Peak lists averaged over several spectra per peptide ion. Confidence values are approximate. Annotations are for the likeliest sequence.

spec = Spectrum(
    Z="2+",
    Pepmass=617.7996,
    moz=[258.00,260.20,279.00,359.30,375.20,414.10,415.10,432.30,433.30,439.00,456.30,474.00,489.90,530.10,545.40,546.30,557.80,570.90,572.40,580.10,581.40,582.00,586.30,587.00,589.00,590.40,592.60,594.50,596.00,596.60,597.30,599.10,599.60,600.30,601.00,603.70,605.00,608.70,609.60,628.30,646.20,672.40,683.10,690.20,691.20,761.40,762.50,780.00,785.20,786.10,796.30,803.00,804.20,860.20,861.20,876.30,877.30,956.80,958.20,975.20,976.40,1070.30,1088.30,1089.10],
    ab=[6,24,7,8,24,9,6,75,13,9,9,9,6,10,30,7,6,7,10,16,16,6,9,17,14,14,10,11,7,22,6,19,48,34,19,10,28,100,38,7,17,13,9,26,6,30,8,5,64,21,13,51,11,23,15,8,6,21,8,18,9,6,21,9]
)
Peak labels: 260.20 (b3) | 375.20 (y4) | 414.10 (y5-H2O) | 432.30 (y5) | 433.30 (y5 M+1) | 545.40 (y6) | 546.30 (y6 M+1) | 587.00 (b6) | 608.70 (precursor-H2O^2+) | 690.20 (b7) | 691.20 (b7 M+1) | 785.20 (b8-H2O) | 786.10 (b8-H2O M+1) | 803.00 (b8) | 860.20 (b9) | 861.20 (b9 M+1) | 958.20 (y10-NH3) | 975.20 (y10) | 1070.30 (b12-H2O) | 1088.30 (b12)
ID: GCVLDVCLGGGNK (99%)
Molecular formula: C50H87N15O17S2
Matched intensity: 49%
Bonds covered: 6 of 12

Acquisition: Derived from Rattus norvegicus. The data were collected using CID fragmentation. MS2 resolution: low (0.5 m/z tolerance).